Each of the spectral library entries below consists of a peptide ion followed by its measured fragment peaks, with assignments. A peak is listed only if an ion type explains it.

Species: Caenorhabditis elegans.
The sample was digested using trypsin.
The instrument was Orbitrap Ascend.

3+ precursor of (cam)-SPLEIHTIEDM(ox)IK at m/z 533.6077
110.0712; 22 <H immonium>
117.0658; 50 <a1>
129.1020; 21 <y1-H2O>
147.1127; 26 <y1>
340.1865; 18 <internal PLE>
367.6941; 22 <b6^2>
485.5898; 66 <y12^3>
492.7451; 20 <y8-H2O^2>
501.7505; 20 <y8^2>
527.6039; 58 <precursor-H2O^3>
549.2870; 20 <y9-H2O^2>
558.2936; 20 <y9^2>
622.8128; 26 <y10^2>
647.3542; 20 <y11-CH4SO^2>
651.3030; 41 <y5>
670.3528; 23 <y11-H2O^2>
670.8514; 24 <y11-H2O^2 iso1>
679.3543; 100 <y11^2>
695.8818; 18 <y12-CH4SO^2>
696.3854; 22 <y12-CH4SO^2 iso1>
718.8766; 24 <y12-H2O^2>
727.8807; 82 <y12^2>
764.3837; 35 <y6>
801.4351; 18 <y7-CH4SO>
865.4338; 58 <y7>
1002.4930; 19 <y8>
How sure: 85%

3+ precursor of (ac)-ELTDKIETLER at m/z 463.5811
102.0550; 12 <E immonium>
144.0656; 14 <a1>
175.1189; 16 <y1>
244.1286; 7 <internal DK>
257.1496; 27 <a2>
267.1338; 5 <b2-H2O>
285.1447; 5 <b2>
304.1616; 13 <y2>
327.1667; 4 <internal TDK-H2O>
345.1765; 7 <internal TDK>
417.2461; 14 <y3>
444.7613; 22 <y7^2>
458.2611; 11 <internal LTDK>
502.2748; 16 <y8^2>
518.2934; 38 <y4>
543.7933; 20 <y9-H2O^2>
552.7986; 100 <y9^2>
609.3404; 8 <y10^2>
647.3356; 57 <y5>
724.3912; 6 <b6-H2O>
760.4196; 44 <y6>
888.5135; 8 <y7>
How sure: 85%

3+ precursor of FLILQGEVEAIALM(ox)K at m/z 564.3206
102.0548; 19 <E immonium>
120.0807; 55 <F immonium>
201.1232; 14 <internal EV-CO>
229.1180; 17 <internal EV>
233.1647; 58 <a2>
261.1594; 39 <b2>
294.1479; 30 <y2>
374.2433; 29 <b3>
407.2321; 36 <y3>
414.2711; 21 <y4-CH4SO>
478.2692; 100 <y4>
591.3529; 66 <y5>
598.3935; 23 <y6-CH4SO>
615.3853; 17 <b5>
662.3903; 86 <y6>
727.4341; 23 <y7-CH4SO>
791.4323; 73 <y7>
801.4499; 47 <b7>
890.5026; 21 <y8>
900.5203; 24 <b8>
1029.5592; 22 <b9>
1076.5634; 21 <y10>
1100.5988; 20 <b10>
How sure: 99%